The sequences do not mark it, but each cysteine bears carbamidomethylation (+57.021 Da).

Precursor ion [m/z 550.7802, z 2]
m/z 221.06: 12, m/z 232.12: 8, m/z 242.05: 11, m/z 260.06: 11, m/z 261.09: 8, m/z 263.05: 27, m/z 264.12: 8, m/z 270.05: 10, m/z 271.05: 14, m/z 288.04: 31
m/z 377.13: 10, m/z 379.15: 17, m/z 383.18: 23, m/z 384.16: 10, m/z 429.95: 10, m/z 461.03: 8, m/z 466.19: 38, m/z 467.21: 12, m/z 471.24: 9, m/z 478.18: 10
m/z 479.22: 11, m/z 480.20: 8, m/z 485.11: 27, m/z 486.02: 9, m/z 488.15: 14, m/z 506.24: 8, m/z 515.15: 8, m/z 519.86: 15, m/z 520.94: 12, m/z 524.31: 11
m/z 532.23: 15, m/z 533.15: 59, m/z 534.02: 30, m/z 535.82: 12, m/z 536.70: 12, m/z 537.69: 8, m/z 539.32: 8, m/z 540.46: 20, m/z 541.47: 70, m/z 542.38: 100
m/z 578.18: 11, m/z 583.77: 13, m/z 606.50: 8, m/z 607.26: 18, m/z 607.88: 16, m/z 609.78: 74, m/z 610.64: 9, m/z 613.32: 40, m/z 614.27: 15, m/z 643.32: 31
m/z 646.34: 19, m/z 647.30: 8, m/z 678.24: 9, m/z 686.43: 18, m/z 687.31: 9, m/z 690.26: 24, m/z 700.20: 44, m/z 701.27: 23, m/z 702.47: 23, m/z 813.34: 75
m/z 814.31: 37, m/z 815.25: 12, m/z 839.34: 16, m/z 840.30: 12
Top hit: WTLSFSFGR (prob. 99%)
Modified residues: none
Chemical formula: C53H73N13O13
Intensity explained: 36%
Backbone bonds with an ion: 6 of 8
Observed mass: 1099.546 Da
Specificity: one end was not made by the enzyme
Residues whose order the peaks leave open: W1-T2, G8-R9
What each peak is:
232.12 y2
379.15 y3
466.19 y4
613.32 y5
700.20 y6
813.34 y7
288.04 b2
488.15 b4
270.05 b2-18
383.18 b3-18
260.06 a2
541.47 parent-18^2
467.21 y4 isotope
614.27 y5 isotope
701.27 y6 isotope
814.31 y7 isotope

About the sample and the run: Digested with trypsin. Fragmentation was done with CID. The fragment scans are low resolution (about ±0.5 m/z).